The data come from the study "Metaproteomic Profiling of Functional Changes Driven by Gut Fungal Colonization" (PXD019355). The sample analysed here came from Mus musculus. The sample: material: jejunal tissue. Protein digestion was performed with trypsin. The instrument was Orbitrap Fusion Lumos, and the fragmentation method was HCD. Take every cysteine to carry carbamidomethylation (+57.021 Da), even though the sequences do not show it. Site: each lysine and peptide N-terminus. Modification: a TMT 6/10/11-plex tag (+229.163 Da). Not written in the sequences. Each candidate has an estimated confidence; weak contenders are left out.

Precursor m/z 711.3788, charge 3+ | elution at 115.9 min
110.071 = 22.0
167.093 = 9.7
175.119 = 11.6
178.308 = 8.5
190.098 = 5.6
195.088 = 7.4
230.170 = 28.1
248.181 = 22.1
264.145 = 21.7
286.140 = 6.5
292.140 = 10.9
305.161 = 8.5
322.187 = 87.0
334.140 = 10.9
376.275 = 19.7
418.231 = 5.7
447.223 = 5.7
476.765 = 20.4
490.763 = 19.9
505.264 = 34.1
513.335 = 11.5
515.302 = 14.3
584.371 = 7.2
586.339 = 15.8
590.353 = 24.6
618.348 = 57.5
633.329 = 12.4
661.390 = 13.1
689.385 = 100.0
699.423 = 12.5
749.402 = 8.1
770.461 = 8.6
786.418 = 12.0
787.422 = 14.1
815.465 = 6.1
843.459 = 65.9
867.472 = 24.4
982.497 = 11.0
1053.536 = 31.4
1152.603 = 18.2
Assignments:
110.071 → imm(H)
167.093 → internal-GH-CO
175.119 → y1
195.088 → internal-GH
230.170 → tag ion
286.140 → internal-VAD
292.140 → internal-PGH
305.161 → y2-NH3
322.187 → y2
334.140 → internal-ADF
418.231 → b2
447.223 → internal-ADFL
490.763 → b8^2
505.264 → b3
590.353 → a4
618.348 → b4
633.329 → b11^2
661.390 → a5
689.385 → b5
815.465 → a7
843.459 → b7
867.472 → y7
982.497 → y8
1053.536 → y9
1152.603 → y10
Candidate: MGSLAPGHVADFLVADFR
Chance of being right: 99%
Runners-up: none
Molecular formula: C94[13C]4H151N24[15N]O26S; Mass error: +2.7 ppm; Intensity explained: 76%; Bond coverage: 11 of 17; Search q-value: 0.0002; Organism: Mus musculus; Measured neutral mass: 2131.115 Da; Order taken from the database: M1-G2, P6-G7, F12-D16